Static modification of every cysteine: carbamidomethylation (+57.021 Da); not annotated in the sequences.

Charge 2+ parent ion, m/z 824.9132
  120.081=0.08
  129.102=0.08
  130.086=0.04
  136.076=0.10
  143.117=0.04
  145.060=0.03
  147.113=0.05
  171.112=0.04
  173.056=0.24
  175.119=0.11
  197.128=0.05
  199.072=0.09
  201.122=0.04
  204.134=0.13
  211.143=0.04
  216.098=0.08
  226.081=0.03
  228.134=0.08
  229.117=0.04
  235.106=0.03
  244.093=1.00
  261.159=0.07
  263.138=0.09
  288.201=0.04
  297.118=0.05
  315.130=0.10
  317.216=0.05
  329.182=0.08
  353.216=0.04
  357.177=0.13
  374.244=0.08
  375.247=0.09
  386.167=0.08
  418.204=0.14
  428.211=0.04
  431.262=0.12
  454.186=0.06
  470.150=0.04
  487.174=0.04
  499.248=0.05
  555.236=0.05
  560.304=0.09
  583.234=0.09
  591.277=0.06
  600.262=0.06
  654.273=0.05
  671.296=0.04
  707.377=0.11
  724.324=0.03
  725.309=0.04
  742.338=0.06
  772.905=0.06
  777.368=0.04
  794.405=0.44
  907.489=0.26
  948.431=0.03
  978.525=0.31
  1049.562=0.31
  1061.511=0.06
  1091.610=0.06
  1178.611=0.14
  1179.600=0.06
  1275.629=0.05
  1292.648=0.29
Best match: DGAINEAAISFENLGK [very strong]
Modifications: none
Molecular formula: C71H113N19O26
Monoisotopic mass: 1647.8104 Da
Matched intensity: 76%
Backbone bonds with an ion: 14 of 15
Source protein: BRO1 domain-containing protein (PSYICH_LOCUS7960, A0A9P0CPY3)
Residues: 426-441
Taxon: Psylliodes chrysocephalus
Neutral mass: 1647.812 Da
Annotated peaks:
120.081	immonium F
129.102	y1-H2O
130.086	y1-NH3
143.117	int. LG-CO
145.060	a2
147.113	y1
171.112	int. LG
173.056	b2
201.122	int. IS
204.134	y2
216.098	a3
226.081	b3-H2O
228.134	int. IN
235.106	int. SF
244.093	b3
297.118	int. NEA-H2O
315.130	int. NEA
317.216	y3
329.182	a4
357.177	b4
386.167	int. NEAA
428.211	int. AINE
431.262	y4
560.304	y5
583.234	b6-NH3
600.262	b6
654.273	b7-NH3
671.296	b7
707.377	y6
724.324	b8-H2O
725.309	b8-NH3
742.338	b8
794.405	y7
907.489	y8
978.525	y9
1049.562	y10
1178.611	y11
1275.629	y12-NH3
1292.648	y12

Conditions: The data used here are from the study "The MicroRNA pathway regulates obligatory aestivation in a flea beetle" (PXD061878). Sample source (organism): Psylliodes chrysocephalus. Sample conditions: material: whole body, adult females (pool of 4). The protease here was trypsin. Measured on Q Exactive (HCD).